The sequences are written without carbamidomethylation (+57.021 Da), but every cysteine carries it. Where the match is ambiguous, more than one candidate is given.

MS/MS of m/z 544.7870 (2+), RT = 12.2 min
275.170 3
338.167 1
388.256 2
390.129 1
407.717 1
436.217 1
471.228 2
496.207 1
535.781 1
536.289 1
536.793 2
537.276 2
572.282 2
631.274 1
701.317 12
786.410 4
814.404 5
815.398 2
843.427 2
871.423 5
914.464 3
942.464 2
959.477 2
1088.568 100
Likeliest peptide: RGEQTEIGAK
Confidence in the match: 0.99
Competing matches: n/a
Modified residues: none
Calculated monoisotopic mass: 1087.5622 Da
Error: -2.5 ppm
Matched intensity: 91%
Cleavages seen: 6 of 9
Taxon: Caulobacter vibrioides
Measured neutral mass: 1087.559 Da
Order not shown by the fragments: R1-Q4
Annotated peaks:
275.170 3 y3
338.167 1 ?
388.256 2 y4
390.129 1 ?
407.717 1 ?
436.217 1 b8^2
471.228 2 b4
496.207 1 ?
535.781 1 parent-H2O^2
536.289 1 ?
536.793 2 ?
537.276 2 ?
572.282 2 b5
631.274 1 ?
701.317 12 b6
786.410 4 a7
814.404 5 b7
815.398 2 ?
843.427 2 a8
871.423 5 b8
914.464 3 y9-H2O
942.464 2 b9
959.477 2 ?
1088.568 100 parent

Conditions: Source organism: Caulobacter vibrioides NA1000. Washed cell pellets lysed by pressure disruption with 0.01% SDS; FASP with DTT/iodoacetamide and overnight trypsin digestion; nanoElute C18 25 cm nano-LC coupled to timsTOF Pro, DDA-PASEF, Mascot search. The sample: strain: NA1000; material: whole cells. Enzyme used for proteolysis: trypsin. Spectrometer: timsTOF Pro.